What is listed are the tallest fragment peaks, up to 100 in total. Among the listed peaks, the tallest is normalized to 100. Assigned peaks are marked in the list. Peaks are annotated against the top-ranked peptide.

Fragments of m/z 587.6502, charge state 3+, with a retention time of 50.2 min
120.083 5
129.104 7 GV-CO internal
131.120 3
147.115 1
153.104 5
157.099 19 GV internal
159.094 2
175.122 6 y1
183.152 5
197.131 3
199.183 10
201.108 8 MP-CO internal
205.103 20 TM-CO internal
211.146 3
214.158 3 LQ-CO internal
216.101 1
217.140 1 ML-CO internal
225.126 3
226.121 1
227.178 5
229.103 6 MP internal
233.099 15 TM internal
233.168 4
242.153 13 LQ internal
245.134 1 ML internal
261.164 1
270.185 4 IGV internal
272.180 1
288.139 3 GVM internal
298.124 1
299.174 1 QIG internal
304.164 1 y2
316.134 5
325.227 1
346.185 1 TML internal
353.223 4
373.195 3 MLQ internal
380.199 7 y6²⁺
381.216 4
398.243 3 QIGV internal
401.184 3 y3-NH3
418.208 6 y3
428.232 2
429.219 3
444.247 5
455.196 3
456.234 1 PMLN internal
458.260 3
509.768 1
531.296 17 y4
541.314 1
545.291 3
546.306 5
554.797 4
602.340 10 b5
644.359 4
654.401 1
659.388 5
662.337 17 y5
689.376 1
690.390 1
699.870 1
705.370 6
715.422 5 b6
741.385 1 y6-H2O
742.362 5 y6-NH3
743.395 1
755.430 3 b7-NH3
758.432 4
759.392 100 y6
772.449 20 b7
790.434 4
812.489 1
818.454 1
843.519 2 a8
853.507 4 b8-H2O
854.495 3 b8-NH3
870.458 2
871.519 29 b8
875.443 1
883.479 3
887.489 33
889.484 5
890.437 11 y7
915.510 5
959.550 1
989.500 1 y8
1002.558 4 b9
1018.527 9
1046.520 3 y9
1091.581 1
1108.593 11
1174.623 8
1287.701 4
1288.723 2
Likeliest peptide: KTMLQIGVMPMLNER
Assignment confidence: 99%
PTMs: none
Calculated mass: 1759.9147 Da
Error: +8.0 ppm
Protein: Phospholipid transfer protein (PLTP, P55058)
Position in protein: 415-429
Protein's organism: Homo sapiens
Measured neutral mass: 1759.929 Da

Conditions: Sample: Homo sapiens. Frag. method: HCD.